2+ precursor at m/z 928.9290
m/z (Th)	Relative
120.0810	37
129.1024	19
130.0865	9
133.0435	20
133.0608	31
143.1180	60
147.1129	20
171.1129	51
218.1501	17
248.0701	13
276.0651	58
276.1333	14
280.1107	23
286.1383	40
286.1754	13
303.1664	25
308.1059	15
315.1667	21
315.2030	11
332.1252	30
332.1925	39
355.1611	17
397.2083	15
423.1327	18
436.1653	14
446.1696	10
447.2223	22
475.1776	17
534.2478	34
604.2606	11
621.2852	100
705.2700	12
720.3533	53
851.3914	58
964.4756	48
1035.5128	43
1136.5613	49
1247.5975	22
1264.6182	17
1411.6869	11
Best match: AVDC[Carbamidomethyl]FQTALMVSSDNAK
Match probability: 0.99
Alternative assignments: none close
Modifications: carbamidomethylation on C4
Formula: C77H125N21O28S2
Protein match: SFRICE_000129 (SFRICE_000129, A0A2H1W1E6)
Taxon: Spodoptera frugiperda
Precursor neutral mass: 1855.843 Da
Interpreted peaks:
120.0810  immonium F
129.1024  y1-H2O+
130.0865  y1-NH3+
133.0435  immonium C(cam)
143.1180  a2+
147.1129  y1+
171.1129  b2+
218.1501  y2+
248.0701  internal-DC[Carbamidomethyl]-CO
276.0651  internal-DC[Carbamidomethyl]
276.1333  internal-FQ
280.1107  internal-C[Carbamidomethyl]F-CO
286.1383  b3+
286.1754  internal-TAL
308.1059  internal-C[Carbamidomethyl]F
315.1667  y3-NH3+
332.1925  y3+
423.1327  internal-DC[Carbamidomethyl]F
436.1653  internal-C[Carbamidomethyl]FQ
446.1696  b4+
447.2223  y4+
534.2478  y5+
604.2606  y6-NH3+
621.2852  y6+
720.3533  y7+
851.3914  y8+
964.4756  y9+
1035.5128  y10+
1136.5613  y11+
1247.5975  y12-NH3+
1264.6182  y12+
1411.6869  y13+

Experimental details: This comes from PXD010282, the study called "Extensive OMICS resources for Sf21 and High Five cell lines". Species listed for the study: Spodoptera frugiperda and Trichoplusia ni. Experimental condition: strain: Sf21; material: cells; extract: tryptic peptides, high pH reversed-phase prefractionated; method: MaxQuant Andromeda peak list, HCD FTMS. The proteins were cleaved with trypsin. The peak lists were processed by MaxQuant, which moves fragments of known charge to their 1+ m/z.